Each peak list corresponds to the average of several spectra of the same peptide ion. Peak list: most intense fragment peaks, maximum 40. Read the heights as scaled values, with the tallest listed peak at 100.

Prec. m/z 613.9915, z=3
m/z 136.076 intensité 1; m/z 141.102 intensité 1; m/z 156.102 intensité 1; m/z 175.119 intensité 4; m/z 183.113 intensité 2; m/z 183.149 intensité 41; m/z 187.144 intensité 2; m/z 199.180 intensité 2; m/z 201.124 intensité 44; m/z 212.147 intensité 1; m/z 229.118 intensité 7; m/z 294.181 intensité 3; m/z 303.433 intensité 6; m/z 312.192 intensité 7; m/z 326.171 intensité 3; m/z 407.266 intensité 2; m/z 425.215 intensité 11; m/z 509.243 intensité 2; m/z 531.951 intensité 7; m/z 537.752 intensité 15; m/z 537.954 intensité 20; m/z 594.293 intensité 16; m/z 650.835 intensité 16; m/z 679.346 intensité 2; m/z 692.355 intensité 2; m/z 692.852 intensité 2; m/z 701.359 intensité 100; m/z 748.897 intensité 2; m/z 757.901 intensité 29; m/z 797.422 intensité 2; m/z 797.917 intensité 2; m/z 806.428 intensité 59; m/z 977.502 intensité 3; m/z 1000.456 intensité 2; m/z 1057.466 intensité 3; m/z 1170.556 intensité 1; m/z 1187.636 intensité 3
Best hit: DLPITLLGGTRYDSYR
Certainty: confident, 99%
PTMs: none | Intensity explained: 83% | Bond coverage: 9 of 15 | Order not shown by the fragments: D1-L2, G9-D13, S14-Y15
What each peak is:
ion	m/z
y12(2+)	701.359
y14(2+)	806.428
a2	201.124
y13(2+)	757.901
y14(3+)	537.954
y10(2+)	594.293
y11(2+)	650.835
y9(2+)	537.752
y3	425.215
b2	229.118
PIT internal	312.192
y1	175.119
PIT-18 internal	294.181
y9-17	1057.466
b3	326.171
y14-17(2+)	797.917
y8(2+)	509.243
y12-17(2+)	692.852
y12-18(2+)	692.355
y8-17	1000.456
y13-18(2+)	748.897
y14-18(2+)	797.422
y10-17	1170.556
imm. Y	136.076

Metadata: Sample: Escherichia coli. The peptide ions were fragmented by HCD.